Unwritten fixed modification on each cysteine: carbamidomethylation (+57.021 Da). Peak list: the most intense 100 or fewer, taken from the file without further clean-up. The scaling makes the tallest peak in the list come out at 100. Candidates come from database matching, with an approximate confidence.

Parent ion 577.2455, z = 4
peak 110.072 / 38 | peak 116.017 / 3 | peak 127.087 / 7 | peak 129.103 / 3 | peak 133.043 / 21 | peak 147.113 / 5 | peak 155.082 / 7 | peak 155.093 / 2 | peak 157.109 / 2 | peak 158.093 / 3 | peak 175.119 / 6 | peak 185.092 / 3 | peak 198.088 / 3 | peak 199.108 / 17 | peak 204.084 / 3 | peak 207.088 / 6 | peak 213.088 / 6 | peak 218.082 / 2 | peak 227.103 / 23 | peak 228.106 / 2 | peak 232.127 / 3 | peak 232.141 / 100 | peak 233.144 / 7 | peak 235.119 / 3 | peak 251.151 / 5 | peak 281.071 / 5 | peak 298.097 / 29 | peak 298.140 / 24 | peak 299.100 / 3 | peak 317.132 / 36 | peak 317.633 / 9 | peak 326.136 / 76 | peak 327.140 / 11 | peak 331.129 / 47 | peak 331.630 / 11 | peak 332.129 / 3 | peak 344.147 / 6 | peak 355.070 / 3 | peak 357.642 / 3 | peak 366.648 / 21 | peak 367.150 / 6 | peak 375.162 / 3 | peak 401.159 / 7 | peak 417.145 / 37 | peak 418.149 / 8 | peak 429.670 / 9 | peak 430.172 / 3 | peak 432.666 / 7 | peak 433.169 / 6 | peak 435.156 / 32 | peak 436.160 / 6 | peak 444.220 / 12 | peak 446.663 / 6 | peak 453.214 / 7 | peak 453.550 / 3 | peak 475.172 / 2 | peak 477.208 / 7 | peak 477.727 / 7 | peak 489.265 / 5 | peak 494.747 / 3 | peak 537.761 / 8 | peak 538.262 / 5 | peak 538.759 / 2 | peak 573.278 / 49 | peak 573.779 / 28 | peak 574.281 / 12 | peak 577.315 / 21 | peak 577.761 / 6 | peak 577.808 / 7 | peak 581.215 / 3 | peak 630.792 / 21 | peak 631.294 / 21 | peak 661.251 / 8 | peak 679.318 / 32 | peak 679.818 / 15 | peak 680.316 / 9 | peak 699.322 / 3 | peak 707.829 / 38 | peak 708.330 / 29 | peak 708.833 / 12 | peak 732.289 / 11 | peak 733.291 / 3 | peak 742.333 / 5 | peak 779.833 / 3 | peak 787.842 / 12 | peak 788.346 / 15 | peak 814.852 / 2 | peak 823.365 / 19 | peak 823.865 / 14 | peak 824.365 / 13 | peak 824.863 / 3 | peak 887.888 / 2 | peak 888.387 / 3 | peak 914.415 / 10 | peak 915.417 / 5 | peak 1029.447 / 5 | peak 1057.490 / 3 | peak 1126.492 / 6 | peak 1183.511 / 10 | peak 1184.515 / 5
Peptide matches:
- HCHPEACGPDATCVNRPDGR	high
PTMs: only the fixed ones; Elemental formula: C90H140N34O32S3; Monoisotopic mass: 2304.9535 Da; Mass error: -0.3 ppm; Share of listed intensity explained: 74%; Bonds covered: 13 of 19; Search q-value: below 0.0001; Protein: Basement membrane-specific heparan sulfate proteoglycan core protein (HSPG2, P98160); Position in protein: 3887-3906; Organism: Homo sapiens; Observed mass: 2304.953 Da; Stretches of unproven order: H1-C2, T12-R16, P17-D18
Peak annotations:
110.07: immonium H
127.09: int(GP-28)
133.04: immonium C(cam)
155.08: int(GP)
157.11: y1-18
158.09: y1-17
175.12: y1
185.09: int(PD-28)
199.11: int(PE-28)
213.09: int(PD)
218.08: b3^2
227.10: int(PE)
228.11: int(PE) 13C
232.14: y2
233.14: y2 13C
235.12: int(HP)
298.10: b2
298.14: int(PEA)
299.10: b2 13C
331.13: b5^2
331.63: b5^2 13C
332.13: b5^2 13C2
357.64: b6-18^2
366.65: b6^2
367.15: b6^2 13C
417.15: b3-18
418.15: b3-18 13C
435.16: b3
436.16: b3 13C
444.22: y4
446.66: b7^2
453.21: y12^3
453.55: y12^3 13C
475.17: b8^2
537.76: y9^2
538.26: y9^2 13C
538.76: y9^2 13C2
573.28: y10^2
573.78: y10^2 13C
574.28: y10^2 13C2
581.22: b10^2
630.79: y11^2
631.29: y11^2 13C
661.25: b5
679.32: y12^2
679.82: y12^2 13C
680.32: y12^2 13C2
699.32: y13-17^2
707.83: y13^2
708.33: y13^2 13C
708.83: y13^2 13C2
732.29: b6
733.29: b6 13C
787.84: y14^2
788.35: y14^2 13C
814.85: y15-17^2
823.37: y15^2
823.87: y15^2 13C
824.37: y15^2 13C2
824.86: y15^2 13C3
887.89: y16^2
888.39: y16^2 13C
1057.49: y9-17

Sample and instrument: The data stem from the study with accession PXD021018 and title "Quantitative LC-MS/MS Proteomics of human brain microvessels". Species of origin: Homo sapiens. The sample: material: brain microvessels; extract: tryptic peptides (FASP). Digestion enzyme: trypsin. Spectra were recorded on Q Exactive HF using HCD fragmentation.